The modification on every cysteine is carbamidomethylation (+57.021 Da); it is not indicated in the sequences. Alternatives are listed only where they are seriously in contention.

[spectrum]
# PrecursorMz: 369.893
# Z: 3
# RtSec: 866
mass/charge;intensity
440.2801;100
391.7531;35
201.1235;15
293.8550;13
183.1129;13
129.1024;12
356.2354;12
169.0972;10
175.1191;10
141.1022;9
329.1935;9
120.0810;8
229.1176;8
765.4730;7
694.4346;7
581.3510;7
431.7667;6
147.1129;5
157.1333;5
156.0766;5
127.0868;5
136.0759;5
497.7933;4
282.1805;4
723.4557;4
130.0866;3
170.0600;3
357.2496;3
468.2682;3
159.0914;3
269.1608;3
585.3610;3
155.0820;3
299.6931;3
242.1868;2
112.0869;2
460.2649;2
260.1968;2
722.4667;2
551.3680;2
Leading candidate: LDPALLRPGR
Confidence: toss-up
Other candidates: IDPAILRPGR [toss-up]; LDPALIRPGR [long shot]
Observed mass: 1106.657 Da
Interpreted peaks (best match):
y8++	440.2801
y7++	391.7531
a2	201.1235
y8+++	293.8550
y6++	356.2354
int PA	169.0972
y1	175.1191
int PA-CO	141.1022
y3	329.1935
b2	229.1176
y7-NH3	765.4730
y6-NH3	694.4346
y5-NH3	581.3510
y8-NH3++	431.7667
int PG-CO	127.0868
y9++	497.7933
int PAL	282.1805
y4-NH3	468.2682
int PG	155.0820
y5++	299.6931
imm. R-NH3	112.0869
int PALLR	551.3680

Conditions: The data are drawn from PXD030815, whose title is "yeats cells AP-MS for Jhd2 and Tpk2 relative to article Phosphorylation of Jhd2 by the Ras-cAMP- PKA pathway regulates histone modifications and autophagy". Derived from Saccharomyces cerevisiae. Sample conditions: material: affinity-purified protein complexes from cell lysate; medium: YPD rich medium; time: grown to OD600 1.0; extract: anti-FLAG or IgG bead affinity purification, on-bead trypsin digest. Proteolysis: trypsin. Instrument: Q Exactive HF (fragmentation by HCD).